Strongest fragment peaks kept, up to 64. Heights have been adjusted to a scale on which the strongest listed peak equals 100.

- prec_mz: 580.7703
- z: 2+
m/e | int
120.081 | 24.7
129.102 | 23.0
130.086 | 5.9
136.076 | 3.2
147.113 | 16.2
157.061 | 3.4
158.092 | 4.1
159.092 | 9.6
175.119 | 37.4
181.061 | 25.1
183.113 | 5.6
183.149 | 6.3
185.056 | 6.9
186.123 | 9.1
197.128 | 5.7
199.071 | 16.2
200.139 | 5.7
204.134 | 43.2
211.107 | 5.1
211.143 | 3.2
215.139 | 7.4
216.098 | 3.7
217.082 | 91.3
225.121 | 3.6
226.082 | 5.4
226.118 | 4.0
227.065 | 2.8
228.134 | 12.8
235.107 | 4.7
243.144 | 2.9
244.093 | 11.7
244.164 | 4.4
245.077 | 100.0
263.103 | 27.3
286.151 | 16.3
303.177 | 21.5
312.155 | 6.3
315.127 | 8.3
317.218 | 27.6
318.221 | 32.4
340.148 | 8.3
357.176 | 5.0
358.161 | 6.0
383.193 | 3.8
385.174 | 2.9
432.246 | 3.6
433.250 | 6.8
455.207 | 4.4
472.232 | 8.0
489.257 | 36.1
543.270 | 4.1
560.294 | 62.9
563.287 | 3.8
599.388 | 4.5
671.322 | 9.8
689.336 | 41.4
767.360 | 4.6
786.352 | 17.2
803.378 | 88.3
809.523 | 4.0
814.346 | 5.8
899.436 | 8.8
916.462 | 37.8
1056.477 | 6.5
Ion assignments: y(1)-NH3 (158.092); W immonium (159.092); y(1) (175.119); internal LN-CO (200.139); internal NE-CO (216.098); a(2) (217.082); internal NE-H2O (226.082); b(2)-H2O (227.065); internal LN (228.134); internal NE (244.093); b(2) (245.077); y(2)-NH3 (286.151); y(2) (303.177); internal NEA (315.127); b(3)-H2O (340.148); internal ELN (357.176); b(3) (358.161); y(3)-NH3 (472.232); y(3) (489.257); y(4)-NH3 (543.270); y(4) (560.294); y(5)-H2O (671.322); y(5) (689.336); y(6)-NH3 (786.352); y(6) (803.378); y(7)-NH3 (899.436); y(7) (916.462)
Best hit: DELNEAWQR
Confidence: 0.99
Alternatives: -
PTMs: none | Chemical formula: C49H73N15O18 | Calculated monoisotopic mass: 1159.5258 Da | Precursor error: +0.2 ppm | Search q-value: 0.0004 | Measured neutral mass: 1159.526 Da | Stretches of unproven order: D1-E2

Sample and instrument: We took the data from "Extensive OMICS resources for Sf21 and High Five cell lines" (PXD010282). The study's record names Spodoptera frugiperda and Trichoplusia ni. Sample conditions: strain: Sf21; material: cells; extract: tryptic peptides, high pH reversed-phase prefractionated; method: MaxQuant Andromeda peak list, HCD FTMS. Enzyme: trypsin. Fragment peaks have been charge-reduced to 1+ wherever their charge could be determined.